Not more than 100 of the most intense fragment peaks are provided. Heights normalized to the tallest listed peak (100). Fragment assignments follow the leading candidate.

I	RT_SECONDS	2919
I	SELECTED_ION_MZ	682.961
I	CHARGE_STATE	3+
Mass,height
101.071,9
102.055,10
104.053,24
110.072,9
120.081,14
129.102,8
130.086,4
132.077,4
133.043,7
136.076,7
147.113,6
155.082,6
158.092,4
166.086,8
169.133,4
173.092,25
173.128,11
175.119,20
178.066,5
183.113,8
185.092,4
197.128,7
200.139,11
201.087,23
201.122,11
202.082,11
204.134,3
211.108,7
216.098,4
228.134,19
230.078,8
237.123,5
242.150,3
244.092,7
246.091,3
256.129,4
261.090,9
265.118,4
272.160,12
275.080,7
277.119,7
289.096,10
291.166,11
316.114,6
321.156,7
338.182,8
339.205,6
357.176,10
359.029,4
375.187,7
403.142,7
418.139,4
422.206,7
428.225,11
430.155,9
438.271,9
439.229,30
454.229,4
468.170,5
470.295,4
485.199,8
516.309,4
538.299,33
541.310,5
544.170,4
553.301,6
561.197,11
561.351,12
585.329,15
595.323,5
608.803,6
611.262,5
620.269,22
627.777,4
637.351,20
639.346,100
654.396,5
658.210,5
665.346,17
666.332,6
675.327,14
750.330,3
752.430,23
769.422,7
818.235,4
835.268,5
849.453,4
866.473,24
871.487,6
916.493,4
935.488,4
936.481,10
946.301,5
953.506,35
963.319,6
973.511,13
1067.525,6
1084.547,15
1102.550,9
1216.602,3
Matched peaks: 175.119 y1, 338.182 y2, 439.229 y3, 538.299 y4, 639.346 y5, 752.430 y6, 866.473 y7, 953.506 y8, 1084.547 y9, 201.087 b2, 316.114 b3, 430.155 b4, 561.197 b5, 835.268 b7, 158.092 y1-NH3, 321.156 y2-NH3, 422.206 y3-NH3, 849.453 y7-NH3, 935.488 y8-H2O, 936.481 y8-NH3, 1067.525 y9-NH3, 544.170 b5-NH3, 658.210 b6-NH3, 946.301 b8-NH3, 173.092 a2, 173.128 int(TV-CO), 183.113 int(TV-H2O), 200.139 int(NI-CO), 201.122 int(TV), 202.082 int(SN), 228.134 int(NI), 230.078 int(DN), 237.123 int(TY-CO), 246.091 int(NM), 265.118 int(TY), 275.080 int(NC(cam)), 289.096 int(C(cam)Q), 403.142 int(NC(cam)Q), 101.071 Imm-Q, 102.055 Imm-E, 104.053 Imm-M, 133.043 Imm-C(cam), 136.076 Imm-Y
Rank 1: AEDNMNC(cam)QMSNITVTYR, probability 0.99
Protein match: Small nuclear ribonucleoprotein Sm D3 (SNRPD3, P62318) | Protein's organism: Homo sapiens | Neutral mass: 2045.861 Da

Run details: Organism(s): Homo sapiens. Sample conditions: material: liver tissue; method: LC-MS/MS, Q Exactive HF. The peptide ions were fragmented by HCD.